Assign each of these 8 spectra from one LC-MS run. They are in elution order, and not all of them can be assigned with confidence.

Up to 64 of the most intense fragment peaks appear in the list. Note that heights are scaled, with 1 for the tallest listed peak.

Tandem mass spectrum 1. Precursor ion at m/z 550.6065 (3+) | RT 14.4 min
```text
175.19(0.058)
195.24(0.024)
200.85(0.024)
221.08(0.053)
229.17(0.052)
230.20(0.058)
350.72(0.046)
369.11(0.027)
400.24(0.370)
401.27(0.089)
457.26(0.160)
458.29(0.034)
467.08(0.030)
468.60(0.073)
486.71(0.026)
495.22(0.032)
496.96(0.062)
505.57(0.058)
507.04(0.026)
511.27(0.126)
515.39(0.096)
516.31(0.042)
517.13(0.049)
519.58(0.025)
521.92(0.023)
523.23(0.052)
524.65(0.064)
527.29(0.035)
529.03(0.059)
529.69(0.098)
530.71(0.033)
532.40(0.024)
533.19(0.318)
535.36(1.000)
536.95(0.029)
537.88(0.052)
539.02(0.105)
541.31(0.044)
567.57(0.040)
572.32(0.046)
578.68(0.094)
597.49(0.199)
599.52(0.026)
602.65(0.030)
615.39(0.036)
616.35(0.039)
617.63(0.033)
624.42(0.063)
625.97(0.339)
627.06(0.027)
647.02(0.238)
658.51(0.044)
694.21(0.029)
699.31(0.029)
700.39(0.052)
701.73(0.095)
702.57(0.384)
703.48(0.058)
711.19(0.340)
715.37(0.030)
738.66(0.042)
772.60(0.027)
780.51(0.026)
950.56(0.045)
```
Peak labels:
175.19	y1
457.26	y3
572.32	y4
700.39	y5
496.96	y7²⁺
578.68	y8²⁺
647.02	y9²⁺
711.19	y10²⁺
230.20	b2
495.22	b4
950.56	b7
597.49	b9²⁺
458.29	y3 13C
Sequences that fit: {"TQQHYYEKDPK(cam)R": 0.35, "TQQHYYEK(cam)DPKR": 0.25, "TQQHYYEKD(cam)PKR": 0.15, "another sequence or form": 0.25}
Localization is not certain.

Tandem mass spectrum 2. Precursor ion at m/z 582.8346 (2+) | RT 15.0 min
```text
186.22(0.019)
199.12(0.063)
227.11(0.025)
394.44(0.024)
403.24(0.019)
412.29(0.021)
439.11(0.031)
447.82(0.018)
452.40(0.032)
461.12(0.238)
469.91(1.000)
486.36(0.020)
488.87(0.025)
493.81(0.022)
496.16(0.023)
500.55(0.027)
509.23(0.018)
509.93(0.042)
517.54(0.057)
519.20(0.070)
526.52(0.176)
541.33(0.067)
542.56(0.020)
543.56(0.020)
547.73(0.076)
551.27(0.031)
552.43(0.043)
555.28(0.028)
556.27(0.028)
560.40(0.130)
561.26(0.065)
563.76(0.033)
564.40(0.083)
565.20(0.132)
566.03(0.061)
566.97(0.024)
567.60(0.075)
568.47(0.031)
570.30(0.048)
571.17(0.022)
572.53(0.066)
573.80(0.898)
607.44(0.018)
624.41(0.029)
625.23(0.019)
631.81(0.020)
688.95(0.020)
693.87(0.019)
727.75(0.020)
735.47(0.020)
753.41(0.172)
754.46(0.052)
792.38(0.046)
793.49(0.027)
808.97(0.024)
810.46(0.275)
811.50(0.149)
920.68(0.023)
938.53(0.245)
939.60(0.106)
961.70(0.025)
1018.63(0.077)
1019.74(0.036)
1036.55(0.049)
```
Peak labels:
439.11	y3
624.41	y4
753.41	y5
810.46	y6
938.53	y7
469.91	y7²⁺
526.52	y8²⁺
227.11	b2
412.29	b4
541.33	b5
1018.63	b8
735.47	y5-H2O
792.38	y6-H2O
199.12	a2
573.80	p-H2O²⁺
754.46	y5 13C
811.50	y6 13C
939.60	y7 13C
1019.74	b8 13C
Sequences that fit: {"LIKGEK(cam)YEK": 0.50, "LIKGEKYE(cam)K": 0.20, "another sequence or form": 0.30}
Localization is not certain.

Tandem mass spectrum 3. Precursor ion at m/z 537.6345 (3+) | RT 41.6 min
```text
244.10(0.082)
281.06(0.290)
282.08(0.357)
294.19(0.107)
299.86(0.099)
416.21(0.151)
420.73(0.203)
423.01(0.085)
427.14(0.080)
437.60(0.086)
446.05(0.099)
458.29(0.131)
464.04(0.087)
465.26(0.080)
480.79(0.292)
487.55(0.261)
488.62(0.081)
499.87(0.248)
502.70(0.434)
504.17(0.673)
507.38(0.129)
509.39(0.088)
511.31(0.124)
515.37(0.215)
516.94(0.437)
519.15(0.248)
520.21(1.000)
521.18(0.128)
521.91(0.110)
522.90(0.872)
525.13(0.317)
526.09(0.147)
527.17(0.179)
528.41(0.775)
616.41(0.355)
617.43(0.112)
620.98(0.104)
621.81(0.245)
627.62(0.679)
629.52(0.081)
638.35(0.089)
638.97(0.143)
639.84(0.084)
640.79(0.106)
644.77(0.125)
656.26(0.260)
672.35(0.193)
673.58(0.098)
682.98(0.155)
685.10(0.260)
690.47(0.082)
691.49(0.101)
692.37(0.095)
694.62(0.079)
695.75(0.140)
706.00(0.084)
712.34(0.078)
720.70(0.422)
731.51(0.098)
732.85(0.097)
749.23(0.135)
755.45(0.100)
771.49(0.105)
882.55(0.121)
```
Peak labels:
416.21	y3
487.55	y4
616.41	y5
627.62	y11²⁺
720.70	y13²⁺
749.23	y14²⁺
882.55	b9
488.62	y4 13C
617.43	y5 13C
Sequences that fit: {"(cam)-GGGEPKGELLEAIKR": 0.40, "GGGE(cam)PKGELLEAIKR": 0.15, "GGGEPK(cam)GELLEAIKR": 0.10, "GGGEPKGE(cam)LLEAIKR": 0.05, "another sequence or form": 0.30}
Localization is not certain.

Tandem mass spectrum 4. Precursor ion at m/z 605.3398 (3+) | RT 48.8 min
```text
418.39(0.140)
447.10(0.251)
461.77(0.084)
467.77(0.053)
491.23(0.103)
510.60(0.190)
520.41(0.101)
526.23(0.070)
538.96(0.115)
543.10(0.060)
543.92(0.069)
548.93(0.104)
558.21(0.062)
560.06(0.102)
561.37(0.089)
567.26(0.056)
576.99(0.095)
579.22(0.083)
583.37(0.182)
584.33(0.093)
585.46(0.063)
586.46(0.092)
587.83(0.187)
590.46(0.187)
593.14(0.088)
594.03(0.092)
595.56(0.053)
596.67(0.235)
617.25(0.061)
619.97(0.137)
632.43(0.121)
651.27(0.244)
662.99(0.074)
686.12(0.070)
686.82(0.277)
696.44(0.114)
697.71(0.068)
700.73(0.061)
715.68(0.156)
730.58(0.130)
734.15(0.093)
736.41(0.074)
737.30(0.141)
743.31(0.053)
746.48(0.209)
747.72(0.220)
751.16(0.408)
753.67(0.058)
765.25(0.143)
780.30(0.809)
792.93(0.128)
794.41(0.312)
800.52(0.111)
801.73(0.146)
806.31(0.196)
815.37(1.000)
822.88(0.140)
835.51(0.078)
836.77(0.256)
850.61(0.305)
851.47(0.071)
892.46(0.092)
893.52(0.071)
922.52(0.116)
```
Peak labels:
526.23	y5
583.37	y6
696.44	y7
892.46	y9
447.10	y9²⁺
765.25	y15²⁺
922.52	b9
461.77	b9²⁺
560.06	b11²⁺
510.60	b10²⁺ or y15³⁺
584.33	y6 13C
Sequences that fit: {"GLDPARVNVPVIGGH(cam)AGK": 0.35, "another sequence or form": 0.65}

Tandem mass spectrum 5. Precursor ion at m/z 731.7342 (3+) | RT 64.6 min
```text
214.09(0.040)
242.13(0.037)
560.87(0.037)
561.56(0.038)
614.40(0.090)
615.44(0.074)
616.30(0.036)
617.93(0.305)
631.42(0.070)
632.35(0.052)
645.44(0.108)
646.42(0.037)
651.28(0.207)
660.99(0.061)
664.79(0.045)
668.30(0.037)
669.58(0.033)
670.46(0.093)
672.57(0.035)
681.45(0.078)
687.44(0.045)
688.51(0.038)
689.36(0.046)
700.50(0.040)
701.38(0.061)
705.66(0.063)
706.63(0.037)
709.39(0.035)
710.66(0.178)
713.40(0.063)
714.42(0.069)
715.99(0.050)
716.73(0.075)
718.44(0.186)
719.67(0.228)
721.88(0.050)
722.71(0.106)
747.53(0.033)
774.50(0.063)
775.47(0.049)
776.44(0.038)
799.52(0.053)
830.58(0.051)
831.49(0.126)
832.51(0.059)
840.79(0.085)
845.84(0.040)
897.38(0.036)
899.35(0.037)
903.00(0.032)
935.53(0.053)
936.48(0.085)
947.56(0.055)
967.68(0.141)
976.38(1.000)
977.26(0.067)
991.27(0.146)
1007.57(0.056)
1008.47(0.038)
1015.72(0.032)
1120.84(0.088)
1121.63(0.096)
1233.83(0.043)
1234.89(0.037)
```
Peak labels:
976.38	y17²⁺
631.42	b5
560.87	b9²⁺
660.99	b11²⁺
967.68	b17²⁺
614.40	b5-NH3
651.28	y12²⁺ or y17³⁺
Sequences that fit: {"Q(deam)LMEKFNLDLSTVTQALLK": 0.20, "QLMEKFN(deam)LDLSTVTQALLK": 0.05, "another sequence or form": 0.75}
Localization is not certain.

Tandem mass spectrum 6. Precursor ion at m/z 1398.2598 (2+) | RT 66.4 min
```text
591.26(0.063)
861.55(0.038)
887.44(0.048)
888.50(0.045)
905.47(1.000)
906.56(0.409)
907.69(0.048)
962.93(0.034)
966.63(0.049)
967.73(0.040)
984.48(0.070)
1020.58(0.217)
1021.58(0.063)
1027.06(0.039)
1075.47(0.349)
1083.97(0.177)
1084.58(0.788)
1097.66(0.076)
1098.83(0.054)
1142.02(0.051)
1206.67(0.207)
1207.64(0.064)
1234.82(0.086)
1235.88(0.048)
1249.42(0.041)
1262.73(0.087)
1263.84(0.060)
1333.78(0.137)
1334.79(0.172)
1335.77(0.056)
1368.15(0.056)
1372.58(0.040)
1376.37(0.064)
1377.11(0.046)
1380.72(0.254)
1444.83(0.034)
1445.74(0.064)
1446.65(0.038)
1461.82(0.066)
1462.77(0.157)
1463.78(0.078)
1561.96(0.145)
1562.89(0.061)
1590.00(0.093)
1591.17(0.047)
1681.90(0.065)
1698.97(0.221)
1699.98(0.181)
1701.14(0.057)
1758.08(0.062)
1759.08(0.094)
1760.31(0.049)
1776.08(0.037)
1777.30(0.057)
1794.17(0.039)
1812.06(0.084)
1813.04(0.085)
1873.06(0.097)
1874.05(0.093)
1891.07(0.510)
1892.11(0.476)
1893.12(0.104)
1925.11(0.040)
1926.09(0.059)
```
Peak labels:
905.47	y8
1020.58	y9
1206.67	y10
1334.79	y11
1462.77	y12
1561.96	y13
1698.97	y14
1812.06	y15
1925.11	y16
1027.06	y17²⁺
1084.58	y19²⁺
1097.66	b11
1234.82	b12
1333.78	b13
1461.82	b14
1590.00	b15
1776.08	b16
1891.07	b17
1445.74	y12-NH3
1681.90	y14-NH3
966.63	b10-H2O
1758.08	b16-H2O
1759.08	b16-NH3
1873.06	b17-H2O
906.56	y8 13C
1021.58	y9 13C
1098.83	b11 13C
1207.64	y10 13C
1235.88	b12 13C
1335.77	y11 13C
1446.65	y12-NH3 13C
1463.78	y12 13C
1562.89	y13 13C
1591.17	b15 13C
1699.98	y14 13C
1813.04	y15 13C
1874.05	b17-H2O 13C
1892.11	b17 13C
1926.09	y16 13C
Sequences that fit: {"SLVTLDGGKLIHVQKWN(deam)GQETTLTR": 0.99}

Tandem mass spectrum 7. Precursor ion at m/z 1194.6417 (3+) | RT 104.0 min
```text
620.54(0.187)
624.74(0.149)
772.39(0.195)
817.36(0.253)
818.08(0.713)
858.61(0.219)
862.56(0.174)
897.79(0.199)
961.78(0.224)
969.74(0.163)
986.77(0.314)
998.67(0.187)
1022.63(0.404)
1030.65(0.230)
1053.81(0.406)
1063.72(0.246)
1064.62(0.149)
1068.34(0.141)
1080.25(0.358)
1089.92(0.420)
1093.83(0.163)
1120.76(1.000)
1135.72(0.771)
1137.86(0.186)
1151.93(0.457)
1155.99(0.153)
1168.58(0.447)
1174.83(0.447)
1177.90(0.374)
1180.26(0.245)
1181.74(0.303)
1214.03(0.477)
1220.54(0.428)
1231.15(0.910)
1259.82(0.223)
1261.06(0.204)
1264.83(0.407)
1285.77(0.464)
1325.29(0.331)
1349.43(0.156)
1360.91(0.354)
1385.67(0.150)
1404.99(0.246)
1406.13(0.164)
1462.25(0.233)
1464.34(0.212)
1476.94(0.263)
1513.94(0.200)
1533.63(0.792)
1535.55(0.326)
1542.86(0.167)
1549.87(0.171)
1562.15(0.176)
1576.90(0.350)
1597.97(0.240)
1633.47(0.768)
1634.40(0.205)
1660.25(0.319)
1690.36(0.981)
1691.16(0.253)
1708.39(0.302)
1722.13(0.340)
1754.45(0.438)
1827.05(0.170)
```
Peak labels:
1063.72	y10
1120.76	y11
1214.03	y24²⁺
1513.94	y30²⁺
961.78	b19²⁺
1181.74	b24²⁺
1231.15	b25²⁺
1259.82	b26²⁺
1325.29	b27²⁺
1360.91	b28²⁺
1542.86	y16-H2O
1030.65	b21-H2O²⁺
1080.25	b22-H2O²⁺
1064.62	y10 13C
Sequences that fit: {"LIASVADDEAAVPNNKITVVGVGQVGMAC(cam)AISILGK at M+1": 0.40, "LIASVADDEAAVPNN(deam)KITVVGVGQVGMAC(cam)AISILGK": 0.10, "LIASVADDEAAVPN(deam)NKITVVGVGQVGMAC(cam)AISILGK": 0.10, "another sequence or form": 0.40}

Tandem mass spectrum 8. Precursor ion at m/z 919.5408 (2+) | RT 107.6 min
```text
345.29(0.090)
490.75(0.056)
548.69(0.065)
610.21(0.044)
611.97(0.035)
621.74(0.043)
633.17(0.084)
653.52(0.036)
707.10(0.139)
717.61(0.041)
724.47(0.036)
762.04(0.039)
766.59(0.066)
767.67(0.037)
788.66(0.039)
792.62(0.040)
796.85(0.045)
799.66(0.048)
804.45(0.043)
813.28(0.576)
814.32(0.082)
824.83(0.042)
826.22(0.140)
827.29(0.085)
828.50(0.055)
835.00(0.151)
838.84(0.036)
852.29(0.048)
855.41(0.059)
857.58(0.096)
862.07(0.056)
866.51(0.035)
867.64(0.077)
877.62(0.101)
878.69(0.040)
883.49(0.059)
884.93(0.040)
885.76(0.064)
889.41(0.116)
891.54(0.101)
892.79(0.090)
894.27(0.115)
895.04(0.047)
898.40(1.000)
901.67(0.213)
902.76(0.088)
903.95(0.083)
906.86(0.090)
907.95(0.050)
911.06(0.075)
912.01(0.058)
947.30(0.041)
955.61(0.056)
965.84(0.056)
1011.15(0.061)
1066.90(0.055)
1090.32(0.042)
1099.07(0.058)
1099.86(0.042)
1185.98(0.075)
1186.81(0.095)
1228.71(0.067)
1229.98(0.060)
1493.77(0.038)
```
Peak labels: nothing assigned
Sequences that fit: unknown

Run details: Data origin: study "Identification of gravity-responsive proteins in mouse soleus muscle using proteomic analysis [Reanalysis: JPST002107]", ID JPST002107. The sample is from Mus musculus. Soleus muscle proteins, apparently split into soluble and insoluble fractions, tryptic digestion, LC-MS/MS data-dependent acquisition on LTQ Orbitrap Elite; Mascot search against UniProt, 1% FDR; label-free quantification in Progenesis. Digestion protease: trypsin. The peptide ions were fragmented by CID; the mass spectrometer was LTQ Orbitrap Elite. Low-resolution MS/MS; allow 0.5 m/z on fragment masses.